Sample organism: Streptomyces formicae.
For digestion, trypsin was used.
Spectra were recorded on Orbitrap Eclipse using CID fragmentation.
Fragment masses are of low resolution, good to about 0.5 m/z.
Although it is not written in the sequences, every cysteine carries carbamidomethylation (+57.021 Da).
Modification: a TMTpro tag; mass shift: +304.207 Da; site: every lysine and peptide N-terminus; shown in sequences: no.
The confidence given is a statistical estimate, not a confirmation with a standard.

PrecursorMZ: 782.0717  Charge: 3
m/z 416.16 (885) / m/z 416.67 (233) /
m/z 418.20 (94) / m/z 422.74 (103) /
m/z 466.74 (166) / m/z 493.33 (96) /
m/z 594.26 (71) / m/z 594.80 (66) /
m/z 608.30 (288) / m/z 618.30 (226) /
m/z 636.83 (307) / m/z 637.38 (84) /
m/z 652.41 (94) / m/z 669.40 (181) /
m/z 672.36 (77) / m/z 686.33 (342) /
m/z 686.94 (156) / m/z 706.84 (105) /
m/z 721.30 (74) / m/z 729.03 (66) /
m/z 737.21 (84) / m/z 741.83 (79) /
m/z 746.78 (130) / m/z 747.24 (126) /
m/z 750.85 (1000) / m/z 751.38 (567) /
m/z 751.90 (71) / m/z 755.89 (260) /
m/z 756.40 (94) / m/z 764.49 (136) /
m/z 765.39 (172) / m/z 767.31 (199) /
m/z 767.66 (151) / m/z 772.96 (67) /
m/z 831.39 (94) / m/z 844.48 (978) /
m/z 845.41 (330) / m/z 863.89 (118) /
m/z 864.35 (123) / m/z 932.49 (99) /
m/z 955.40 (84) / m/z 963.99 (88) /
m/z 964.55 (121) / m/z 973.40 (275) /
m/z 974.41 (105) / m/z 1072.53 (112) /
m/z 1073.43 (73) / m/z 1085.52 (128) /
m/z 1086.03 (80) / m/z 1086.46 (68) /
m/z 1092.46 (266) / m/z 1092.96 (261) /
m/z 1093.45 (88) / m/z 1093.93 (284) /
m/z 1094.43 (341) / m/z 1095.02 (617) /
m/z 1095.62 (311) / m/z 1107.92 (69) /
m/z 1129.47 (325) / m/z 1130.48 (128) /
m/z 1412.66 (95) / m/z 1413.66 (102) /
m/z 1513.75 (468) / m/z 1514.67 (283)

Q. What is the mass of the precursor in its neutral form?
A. Using (m/z − 1.00728) × 3, the mass is 2343.193 Da.

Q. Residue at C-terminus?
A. Arginine (R).

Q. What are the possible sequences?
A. RPASDTPWGVEPESLWGR [near certain]

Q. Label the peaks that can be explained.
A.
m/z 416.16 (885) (b5++) / m/z 416.67 (233) (none) /
m/z 418.20 (94) (y3) / m/z 422.74 (103) (y7++) /
m/z 466.74 (166) (b6++) / m/z 493.33 (96) (none) /
m/z 594.26 (71) (none) / m/z 594.80 (66) (none) /
m/z 608.30 (288) (b8++) / m/z 618.30 (226) (y5) /
m/z 636.83 (307) (b9++) / m/z 637.38 (84) (none) /
m/z 652.41 (94) (none) / m/z 669.40 (181) (none) /
m/z 672.36 (77) (none) / m/z 686.33 (342) (b10++) /
m/z 686.94 (156) (none) / m/z 706.84 (105) (y12++) /
m/z 721.30 (74) (none) / m/z 729.03 (66) (none) /
m/z 737.21 (84) (none) / m/z 741.83 (79) (b11-H2O++) /
m/z 746.78 (130) (none) / m/z 747.24 (126) (y6) /
m/z 750.85 (1000) (b11++) / m/z 751.38 (567) (none) /
m/z 751.90 (71) (none) / m/z 755.89 (260) (none) /
m/z 756.40 (94) (none) / m/z 764.49 (136) (none) /
m/z 765.39 (172) (none) / m/z 767.31 (199) (none) /
m/z 767.66 (151) (none) / m/z 772.96 (67) (none) /
m/z 831.39 (94) (b5) / m/z 844.48 (978) (y7) /
m/z 845.41 (330) (y7 iso1) / m/z 863.89 (118) (none) /
m/z 864.35 (123) (b13++) / m/z 932.49 (99) (b6) /
m/z 955.40 (84) (none) / m/z 963.99 (88) (b15++) /
m/z 964.55 (121) (none) / m/z 973.40 (275) (y8) /
m/z 974.41 (105) (y8 iso1) / m/z 1072.53 (112) (y9) /
m/z 1073.43 (73) (y9 iso1) / m/z 1085.52 (128) (b17++) /
m/z 1086.03 (80) (none) / m/z 1086.46 (68) (none) /
m/z 1092.46 (266) (none) / m/z 1092.96 (261) (none) /
m/z 1093.45 (88) (none) / m/z 1093.93 (284) (none) /
m/z 1094.43 (341) (none) / m/z 1095.02 (617) (none) /
m/z 1095.62 (311) (none) / m/z 1107.92 (69) (none) /
m/z 1129.47 (325) (y10) / m/z 1130.48 (128) (y10 iso1) /
m/z 1412.66 (95) (y12) / m/z 1413.66 (102) (y12 iso1) /
m/z 1513.75 (468) (y13) / m/z 1514.67 (283) (y13 iso1)

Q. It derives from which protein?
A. Myo-inositol 2-dehydrogenase (KY5_3005, A0A291Q973), residues 283 to 300.